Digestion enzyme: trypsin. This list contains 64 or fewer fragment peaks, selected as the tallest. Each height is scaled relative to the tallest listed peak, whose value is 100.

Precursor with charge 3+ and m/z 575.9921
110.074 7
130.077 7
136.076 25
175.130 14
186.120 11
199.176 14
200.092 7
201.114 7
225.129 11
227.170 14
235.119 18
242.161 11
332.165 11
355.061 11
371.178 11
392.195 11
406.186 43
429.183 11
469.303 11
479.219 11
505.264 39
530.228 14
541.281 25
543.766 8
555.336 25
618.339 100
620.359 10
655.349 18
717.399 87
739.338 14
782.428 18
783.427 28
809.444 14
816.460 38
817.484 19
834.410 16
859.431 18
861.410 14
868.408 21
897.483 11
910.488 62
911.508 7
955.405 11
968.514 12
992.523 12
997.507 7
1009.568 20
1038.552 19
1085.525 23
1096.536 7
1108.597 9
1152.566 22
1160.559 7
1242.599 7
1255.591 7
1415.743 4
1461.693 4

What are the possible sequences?
LLLENAQQVVLVC(+57.02)AR
Match confidence: firm

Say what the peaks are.
m/z 406.19: y3+
m/z 469.30: b4+
m/z 505.26: y4+
m/z 618.34: y5+
m/z 717.40: y6+
m/z 782.43: b7+
m/z 816.46: y7+
m/z 910.49: b8+
m/z 992.52: b9-NH3+
m/z 1009.57: b9+

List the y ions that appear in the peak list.
y3, y4, y5, y6 and y7.

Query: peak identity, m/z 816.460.
The peak at m/z 816.460 is y7+: the last 7 residues (VVLVCAR), charge 1+.

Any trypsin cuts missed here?
No missed sites.

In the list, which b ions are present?
b4, b7, b8 and b9.